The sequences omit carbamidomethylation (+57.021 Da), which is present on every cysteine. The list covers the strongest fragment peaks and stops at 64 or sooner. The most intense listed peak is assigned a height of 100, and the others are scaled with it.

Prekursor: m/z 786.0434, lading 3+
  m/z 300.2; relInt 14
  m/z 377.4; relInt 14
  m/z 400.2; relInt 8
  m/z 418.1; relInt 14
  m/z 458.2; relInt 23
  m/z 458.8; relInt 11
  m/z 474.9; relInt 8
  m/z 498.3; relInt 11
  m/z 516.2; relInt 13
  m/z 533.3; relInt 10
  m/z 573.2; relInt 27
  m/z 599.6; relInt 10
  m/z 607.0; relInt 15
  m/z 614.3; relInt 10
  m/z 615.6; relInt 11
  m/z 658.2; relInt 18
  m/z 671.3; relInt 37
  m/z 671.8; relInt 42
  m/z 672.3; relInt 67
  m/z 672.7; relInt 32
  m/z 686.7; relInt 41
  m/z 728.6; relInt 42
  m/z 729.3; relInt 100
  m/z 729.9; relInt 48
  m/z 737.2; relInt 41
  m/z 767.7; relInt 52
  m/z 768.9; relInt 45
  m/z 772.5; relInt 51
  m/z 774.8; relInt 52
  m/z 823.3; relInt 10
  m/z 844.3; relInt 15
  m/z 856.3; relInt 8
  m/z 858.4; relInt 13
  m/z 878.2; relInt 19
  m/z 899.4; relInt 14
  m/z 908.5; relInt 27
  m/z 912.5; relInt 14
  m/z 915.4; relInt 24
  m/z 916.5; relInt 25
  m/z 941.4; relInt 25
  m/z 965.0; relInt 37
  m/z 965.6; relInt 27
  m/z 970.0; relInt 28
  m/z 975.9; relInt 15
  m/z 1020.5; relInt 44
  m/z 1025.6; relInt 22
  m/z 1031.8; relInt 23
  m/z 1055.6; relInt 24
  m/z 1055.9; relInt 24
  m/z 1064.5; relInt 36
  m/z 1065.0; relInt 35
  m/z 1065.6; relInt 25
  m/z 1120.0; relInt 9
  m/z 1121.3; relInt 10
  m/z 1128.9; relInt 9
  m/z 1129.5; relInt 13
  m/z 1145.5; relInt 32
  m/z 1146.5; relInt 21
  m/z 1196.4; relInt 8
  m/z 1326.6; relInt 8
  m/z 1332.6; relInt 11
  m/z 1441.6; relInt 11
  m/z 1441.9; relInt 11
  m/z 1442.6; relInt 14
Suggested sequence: VEAQGGKGANLWDDGSTHDAVTK
Estimated confidence: almost certain, 99%
Modified residues: none
Chemical formula: C99H154N30O37
Calculated monoisotopic mass: 2355.1091 Da
Bond coverage: 11 of 22
Measured neutral mass: 2355.108 Da
Order not shown by the fragments: G5-L11, S16-H18, A20-K23
Annotation: y20+++ (686.7); y19++ (965.0); y21++ (1064.5); y11+ (1145.5); b19++ (970.0); y11++ (573.2); y9+ (915.4); y9++ (458.2); b11+ (1025.6); y11+ isotope (1146.5); y16++ or b17++ (844.3); b10+ or b18++ (912.5); y4+ (418.1); b3+ (300.2); y22++ (1129.5); y8+ (858.4); y5-NH3+ or y10++ (516.2); b14+ (1441.6); y5+ (533.3); b13+ (1326.6)

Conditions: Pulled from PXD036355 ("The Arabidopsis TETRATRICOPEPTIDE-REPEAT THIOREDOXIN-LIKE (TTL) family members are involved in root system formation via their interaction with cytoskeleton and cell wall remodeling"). organism=Arabidopsis thaliana. Sample conditions: material: seedlings (2-week-old); extract: anti-GFP immunoprecipitate. Protease for the digest: trypsin. Instrument = Orbitrap Fusion. The fragment scans are low resolution (about ±0.5 m/z).